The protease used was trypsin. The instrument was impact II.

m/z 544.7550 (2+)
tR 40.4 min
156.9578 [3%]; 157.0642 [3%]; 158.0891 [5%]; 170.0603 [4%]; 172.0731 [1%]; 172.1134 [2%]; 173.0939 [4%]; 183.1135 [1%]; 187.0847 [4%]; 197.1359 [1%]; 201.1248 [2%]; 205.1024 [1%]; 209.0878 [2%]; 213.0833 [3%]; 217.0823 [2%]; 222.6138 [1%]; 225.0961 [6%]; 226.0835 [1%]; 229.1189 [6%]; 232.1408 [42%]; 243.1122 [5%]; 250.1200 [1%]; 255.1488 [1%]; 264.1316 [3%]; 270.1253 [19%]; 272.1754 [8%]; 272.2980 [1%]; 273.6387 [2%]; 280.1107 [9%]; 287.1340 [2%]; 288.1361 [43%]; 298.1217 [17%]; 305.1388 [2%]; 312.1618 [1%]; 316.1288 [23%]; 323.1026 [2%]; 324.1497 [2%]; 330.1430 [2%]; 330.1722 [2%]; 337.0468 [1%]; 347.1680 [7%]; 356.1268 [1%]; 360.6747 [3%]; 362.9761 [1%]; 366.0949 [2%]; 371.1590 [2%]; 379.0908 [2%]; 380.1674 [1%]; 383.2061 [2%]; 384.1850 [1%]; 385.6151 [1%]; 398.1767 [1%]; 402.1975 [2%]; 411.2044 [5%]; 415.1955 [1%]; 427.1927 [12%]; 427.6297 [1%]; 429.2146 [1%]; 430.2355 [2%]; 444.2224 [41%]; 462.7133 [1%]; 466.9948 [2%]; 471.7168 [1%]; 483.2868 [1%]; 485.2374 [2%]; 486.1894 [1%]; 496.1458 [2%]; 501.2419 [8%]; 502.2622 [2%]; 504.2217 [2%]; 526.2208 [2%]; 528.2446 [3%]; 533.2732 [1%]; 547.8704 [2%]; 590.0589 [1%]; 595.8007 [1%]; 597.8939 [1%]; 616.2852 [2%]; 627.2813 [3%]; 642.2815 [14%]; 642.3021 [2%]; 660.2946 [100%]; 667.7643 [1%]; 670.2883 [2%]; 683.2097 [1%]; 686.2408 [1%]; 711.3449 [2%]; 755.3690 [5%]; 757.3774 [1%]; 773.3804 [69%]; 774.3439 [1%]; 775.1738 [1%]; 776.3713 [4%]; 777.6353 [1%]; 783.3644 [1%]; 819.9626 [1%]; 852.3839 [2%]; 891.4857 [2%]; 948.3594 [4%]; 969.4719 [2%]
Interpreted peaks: y2 232.1408 | y3 347.1680 | y4 444.2224 | y4++ 222.6138 | y6 660.2946 | y7 773.3804 | b2 316.1288 | b3 429.2146 | y3-NH3 330.1430 | y4-NH3 427.1927 | y5-NH3 528.2446 | y5-H2O++ 264.1316 | y6-H2O 642.2815 | y7-H2O 755.3690 | y8-NH3++ 471.7168 | b2-H2O 298.1217 | b3-H2O 411.2044 | b5-H2O 627.2813 | a2 288.1361 | internal ID-CO 201.1248 | internal DT 217.0823 | internal ID 229.1189 | internal TPDG 371.1590 | internal WID 415.1955
Rank 1: EWIDTPDGR 99%
Mods: none
Precursor mass error: +1.8 ppm
Explained intensity: 69%
Bonds covered: 5 of 8
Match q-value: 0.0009
Precursor neutral mass: 1087.495 Da
Termini: one end was not made by the enzyme
Stretches of unproven order: E1-W2, D4-T5, G8-R9